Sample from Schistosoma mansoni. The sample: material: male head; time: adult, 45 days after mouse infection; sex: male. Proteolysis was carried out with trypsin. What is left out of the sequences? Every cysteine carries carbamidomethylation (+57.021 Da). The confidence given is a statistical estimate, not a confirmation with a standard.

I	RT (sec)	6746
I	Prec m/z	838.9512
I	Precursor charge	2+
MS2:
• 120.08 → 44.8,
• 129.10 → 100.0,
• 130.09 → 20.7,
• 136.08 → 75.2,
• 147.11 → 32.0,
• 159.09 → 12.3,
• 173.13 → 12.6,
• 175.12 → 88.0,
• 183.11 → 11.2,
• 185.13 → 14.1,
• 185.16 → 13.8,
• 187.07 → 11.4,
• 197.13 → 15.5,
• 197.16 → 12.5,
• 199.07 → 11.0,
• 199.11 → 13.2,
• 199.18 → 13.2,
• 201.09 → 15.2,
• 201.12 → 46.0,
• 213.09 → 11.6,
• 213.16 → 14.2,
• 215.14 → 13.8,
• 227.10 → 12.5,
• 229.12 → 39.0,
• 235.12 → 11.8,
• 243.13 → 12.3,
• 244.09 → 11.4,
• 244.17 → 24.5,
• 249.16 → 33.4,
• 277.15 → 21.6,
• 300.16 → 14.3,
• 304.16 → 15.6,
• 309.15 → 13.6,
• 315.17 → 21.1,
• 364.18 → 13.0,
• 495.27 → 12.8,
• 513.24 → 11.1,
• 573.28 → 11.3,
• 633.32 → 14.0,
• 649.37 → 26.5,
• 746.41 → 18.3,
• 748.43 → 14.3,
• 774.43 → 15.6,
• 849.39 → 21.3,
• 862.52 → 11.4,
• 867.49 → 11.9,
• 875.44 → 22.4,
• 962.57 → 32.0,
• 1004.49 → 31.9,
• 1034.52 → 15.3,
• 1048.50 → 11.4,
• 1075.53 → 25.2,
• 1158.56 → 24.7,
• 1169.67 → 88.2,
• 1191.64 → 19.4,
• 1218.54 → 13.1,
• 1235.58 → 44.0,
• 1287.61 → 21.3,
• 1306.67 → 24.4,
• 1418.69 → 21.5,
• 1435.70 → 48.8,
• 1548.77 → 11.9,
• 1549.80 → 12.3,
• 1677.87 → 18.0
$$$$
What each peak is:
y1: 175.12
y5: 649.37
y6: 748.43
y8: 962.57
y10: 1191.64
y11: 1306.67
y12: 1435.70
y13: 1548.77
y12-17: 1418.69
b10-17: 1158.56
immonium F: 120.08
Peptide call: KIEDNDTLVFIVDR (probable, 90%)
Modified residues: none; Calculated mass: 1675.8781 Da; Mass error: +5.8 ppm; Bonds covered: 8 of 13; Organism: Schistosoma mansoni; Observed mass: 1675.888 Da